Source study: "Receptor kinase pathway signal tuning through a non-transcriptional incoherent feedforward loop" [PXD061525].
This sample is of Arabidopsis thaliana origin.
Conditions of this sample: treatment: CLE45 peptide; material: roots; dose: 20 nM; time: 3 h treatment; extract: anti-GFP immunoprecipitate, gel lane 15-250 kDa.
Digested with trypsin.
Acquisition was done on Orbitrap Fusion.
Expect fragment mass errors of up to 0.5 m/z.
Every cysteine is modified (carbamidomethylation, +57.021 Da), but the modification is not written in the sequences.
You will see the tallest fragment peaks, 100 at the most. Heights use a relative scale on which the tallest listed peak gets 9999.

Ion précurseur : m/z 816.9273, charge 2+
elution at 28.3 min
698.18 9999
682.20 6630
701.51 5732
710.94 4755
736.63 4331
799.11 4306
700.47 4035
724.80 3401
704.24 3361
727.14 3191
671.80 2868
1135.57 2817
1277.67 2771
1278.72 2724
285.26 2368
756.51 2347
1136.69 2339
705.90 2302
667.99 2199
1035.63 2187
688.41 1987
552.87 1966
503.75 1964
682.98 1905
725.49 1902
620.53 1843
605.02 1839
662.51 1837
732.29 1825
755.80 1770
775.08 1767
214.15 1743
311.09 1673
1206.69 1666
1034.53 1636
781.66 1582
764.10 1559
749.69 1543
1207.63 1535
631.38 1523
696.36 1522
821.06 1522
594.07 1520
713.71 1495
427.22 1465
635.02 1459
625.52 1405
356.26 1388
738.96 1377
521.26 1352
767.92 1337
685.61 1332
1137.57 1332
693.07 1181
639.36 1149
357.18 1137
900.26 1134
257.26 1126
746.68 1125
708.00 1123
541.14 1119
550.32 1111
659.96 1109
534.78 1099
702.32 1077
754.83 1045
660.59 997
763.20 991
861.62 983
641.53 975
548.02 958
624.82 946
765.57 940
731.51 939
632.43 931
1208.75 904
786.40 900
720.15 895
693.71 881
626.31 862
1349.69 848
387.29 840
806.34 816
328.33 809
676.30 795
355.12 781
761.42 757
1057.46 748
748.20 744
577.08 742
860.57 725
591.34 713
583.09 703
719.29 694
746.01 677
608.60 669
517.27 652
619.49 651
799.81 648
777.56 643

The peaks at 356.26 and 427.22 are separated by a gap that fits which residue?
The difference is 70.96, which corresponds to alanine (A), residue mass 71.04.

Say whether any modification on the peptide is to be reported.
Negative.

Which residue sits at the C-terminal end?
Residue: lysine (K).

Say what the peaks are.
m/z 761.42: y6
m/z 860.57: y7 +V
m/z 1034.53: y9 +SS
m/z 1135.57: y10 +T
m/z 1206.69: y11 +A
m/z 1277.67: y12 +A
m/z 639.36: y12^2
m/z 746.01: y15^2 +AAA
m/z 781.66: y16^2 +A
m/z 214.15: b3 +AAA
m/z 285.26: b4 +A
m/z 356.26: b5 +A
m/z 427.22: b6 +A
m/z 701.51: y14-H2O^2
m/z 257.26: a4
m/z 1136.69: y10 iso1
m/z 1207.63: y11 iso1
m/z 1278.72: y12 iso1

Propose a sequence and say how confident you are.
AAAAAAATSSVEVKEEK
Confidence: 0.99
Next best: none found

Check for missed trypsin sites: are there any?
1 found, after K14.

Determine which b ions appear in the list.
b3, b4, b5 and b6.

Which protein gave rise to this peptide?
Eukaryotic translation initiation factor 5B (AT9943_LOCUS5686, A0A7G2E3E1), residues 368 to 384; it is shared, with other genes numbering 6.